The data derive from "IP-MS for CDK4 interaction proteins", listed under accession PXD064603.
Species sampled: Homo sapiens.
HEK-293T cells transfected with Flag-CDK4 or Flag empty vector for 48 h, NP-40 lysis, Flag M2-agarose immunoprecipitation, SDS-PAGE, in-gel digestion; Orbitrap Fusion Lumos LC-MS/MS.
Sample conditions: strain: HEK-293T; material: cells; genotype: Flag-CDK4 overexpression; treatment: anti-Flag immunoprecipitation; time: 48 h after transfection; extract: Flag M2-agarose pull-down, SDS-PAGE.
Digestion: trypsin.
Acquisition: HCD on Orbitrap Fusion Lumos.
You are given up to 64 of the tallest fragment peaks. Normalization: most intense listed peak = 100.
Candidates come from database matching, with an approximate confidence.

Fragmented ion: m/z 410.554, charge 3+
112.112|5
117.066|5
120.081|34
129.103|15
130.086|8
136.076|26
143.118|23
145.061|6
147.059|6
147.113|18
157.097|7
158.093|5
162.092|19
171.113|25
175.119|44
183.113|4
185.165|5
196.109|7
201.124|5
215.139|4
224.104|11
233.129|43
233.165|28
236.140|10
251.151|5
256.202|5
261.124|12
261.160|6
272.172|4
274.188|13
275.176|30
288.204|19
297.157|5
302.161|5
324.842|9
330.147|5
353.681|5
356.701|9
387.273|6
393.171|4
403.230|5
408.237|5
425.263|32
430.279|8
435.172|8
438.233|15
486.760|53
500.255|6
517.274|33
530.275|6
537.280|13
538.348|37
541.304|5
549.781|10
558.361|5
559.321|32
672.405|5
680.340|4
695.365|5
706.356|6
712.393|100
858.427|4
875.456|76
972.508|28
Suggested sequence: IGSPYC(+71.04)LHLR
Posterior probability: 90%
Also possible: -
Chemical formula: C55H88N16O14S
Monoisotopic mass: 1228.6387 Da
Matched intensity: 61%
From protein: Band 4.1-like protein 5 (EPB41L5, Q9HCM4)
Observed mass: 1228.640 Da
Stretches of unproven order: I1-G2
Peak labels: y5 = 712.393, y6 = 875.456, y7(2+) = 486.760, y1 = 175.119, int(PY-CO) = 233.129, y4 = 538.348, y3 = 425.263, y7 = 972.508, imm(Y) = 136.076, b2 = 171.113, a2 = 143.118, y2 = 288.204, y6(2+) = 438.233, int(PY) = 261.124, y9-H2O(2+) = 549.781, y5(2+) = 356.701, y7(3+) = 324.842, int(PYC(+71.04)) = 435.172, b5-H2O = 500.255, int(GS) = 145.061, y8(2+) = 530.275, y1-NH3 = 158.093, y5-NH3 = 695.365, int(GS-CO) = 117.066, y3-NH3 = 408.237, int(LH) = 251.151, y6-NH3 = 858.427